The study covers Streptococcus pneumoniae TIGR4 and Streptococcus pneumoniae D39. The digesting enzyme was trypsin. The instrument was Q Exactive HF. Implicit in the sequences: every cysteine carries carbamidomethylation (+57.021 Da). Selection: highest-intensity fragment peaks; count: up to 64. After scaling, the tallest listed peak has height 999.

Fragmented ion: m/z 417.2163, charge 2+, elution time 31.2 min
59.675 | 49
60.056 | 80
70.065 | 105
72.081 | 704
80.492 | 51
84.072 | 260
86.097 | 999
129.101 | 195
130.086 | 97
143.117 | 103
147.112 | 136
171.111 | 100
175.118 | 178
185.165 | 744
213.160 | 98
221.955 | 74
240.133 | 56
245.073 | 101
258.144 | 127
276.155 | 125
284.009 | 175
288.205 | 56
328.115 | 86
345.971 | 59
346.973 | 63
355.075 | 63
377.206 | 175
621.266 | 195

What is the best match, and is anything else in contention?
VIDETEK
Reliability: fairly confident

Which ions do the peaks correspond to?
72.081 Imm-V | 86.097 Imm-L/I | 129.101 y1-H2O | 130.086 y1-NH3 | 147.112 y1 | 185.165 a2 | 213.160 b2 | 258.144 y2-H2O | 276.155 y2 | 377.206 y3 | 621.266 y5

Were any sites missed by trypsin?
None were missed.

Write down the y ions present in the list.
y1, y2, y3 and y5.